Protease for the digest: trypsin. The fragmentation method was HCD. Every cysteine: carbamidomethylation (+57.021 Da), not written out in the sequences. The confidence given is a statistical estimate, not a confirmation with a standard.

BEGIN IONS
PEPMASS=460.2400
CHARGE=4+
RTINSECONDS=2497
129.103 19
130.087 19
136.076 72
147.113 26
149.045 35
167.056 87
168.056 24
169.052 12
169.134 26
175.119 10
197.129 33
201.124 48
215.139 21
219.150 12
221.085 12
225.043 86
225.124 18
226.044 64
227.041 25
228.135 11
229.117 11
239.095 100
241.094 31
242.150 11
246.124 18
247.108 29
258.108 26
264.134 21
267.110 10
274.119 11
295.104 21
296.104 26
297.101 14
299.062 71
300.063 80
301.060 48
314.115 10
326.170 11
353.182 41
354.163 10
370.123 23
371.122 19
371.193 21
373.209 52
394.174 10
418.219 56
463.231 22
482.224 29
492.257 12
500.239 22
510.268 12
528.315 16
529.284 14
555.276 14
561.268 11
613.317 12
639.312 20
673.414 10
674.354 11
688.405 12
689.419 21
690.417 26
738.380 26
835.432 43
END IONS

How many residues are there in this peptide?
15 residues.

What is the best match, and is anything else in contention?
ELQELVQYPVEHPEK (confidence 99%)

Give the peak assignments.
129.103 = y1-H2O; 130.087 = y1-NH3; 136.076 = immonium Y; 147.113 = y1; 215.139 = a2; 225.124 = b2-H2O; 326.170 = int(PVE); 353.182 = b3-H2O; 354.163 = b3-NH3; 371.193 = b3; 373.209 = y3; 418.219 = y7 2+; 463.231 = int(PVEH); 482.224 = b4-H2O; 492.257 = y4-H2O; 500.239 = b4; 510.268 = y4; 613.317 = b5; 639.312 = y5; 738.380 = y6; 835.432 = y7